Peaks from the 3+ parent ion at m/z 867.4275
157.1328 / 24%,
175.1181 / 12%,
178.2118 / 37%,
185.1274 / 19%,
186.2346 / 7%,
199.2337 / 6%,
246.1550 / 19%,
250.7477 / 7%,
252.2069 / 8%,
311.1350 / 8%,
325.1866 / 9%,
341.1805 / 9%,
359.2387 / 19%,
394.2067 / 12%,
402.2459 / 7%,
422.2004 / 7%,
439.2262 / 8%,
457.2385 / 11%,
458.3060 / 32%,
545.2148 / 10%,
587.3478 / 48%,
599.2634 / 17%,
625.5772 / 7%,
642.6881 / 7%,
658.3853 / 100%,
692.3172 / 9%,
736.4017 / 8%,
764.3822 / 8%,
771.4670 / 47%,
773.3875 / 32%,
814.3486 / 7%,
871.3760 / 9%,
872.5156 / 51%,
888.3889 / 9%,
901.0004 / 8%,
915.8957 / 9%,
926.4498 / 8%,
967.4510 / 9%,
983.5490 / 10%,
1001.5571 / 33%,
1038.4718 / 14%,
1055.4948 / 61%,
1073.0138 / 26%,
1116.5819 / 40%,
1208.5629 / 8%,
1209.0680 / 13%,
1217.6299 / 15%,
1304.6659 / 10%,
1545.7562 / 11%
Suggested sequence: ALGTNPDKEEPSGSTDETLAEVIAR, 99%
Modifications: none
Formula: C108H178N30O44
Calculated monoisotopic mass: 2599.2613 Da
Error: -0.2 ppm
Intensity explained: 78%
Backbone bonds with an ion: 16 of 24
Measured neutral mass: 2599.261 Da
Matched peaks:
ion	m/z
y1	175.1181
y2	246.1550
y3	359.2387
y4	458.3060
y5	587.3478
y6	658.3853
y7	771.4670
y8	872.5156
y9	1001.5571
y10	1116.5819
y11	1217.6299
y12	1304.6659
y15	1545.7562
y15(2+)	773.3875
y23(2+)	1208.5629
b2	185.1274
b5	457.2385
b9	926.4498
b10	1055.4948
b14(2+)	692.3172
y9-18	983.5490
y15-18(2+)	764.3822
b4-18	325.1866
b5-18	439.2262
b10-17	1038.4718
a2	157.1328
internal-PDK	341.1805
internal-PSGSTD	545.2148
internal-PDKEE	599.2634
y23(2+) iso1	1209.0680

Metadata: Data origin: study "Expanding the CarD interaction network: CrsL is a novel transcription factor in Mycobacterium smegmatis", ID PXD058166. Sample organism: Mycolicibacterium smegmatis. Sample conditions: material: cells; genotype: CarD-FLAG; treatment: anhydrotetracycline induction; dose: 1 ng/mL anhydrotetracycline; time: stationary phase (24 h); medium: Middlebrook 7H9 with 0.2% glycerol and 0.05% Tween 80; extract: anti-FLAG immunoprecipitation eluate. Protein digestion was performed with trypsin. Fragmentation: HCD; instrument: Orbitrap Fusion Lumos.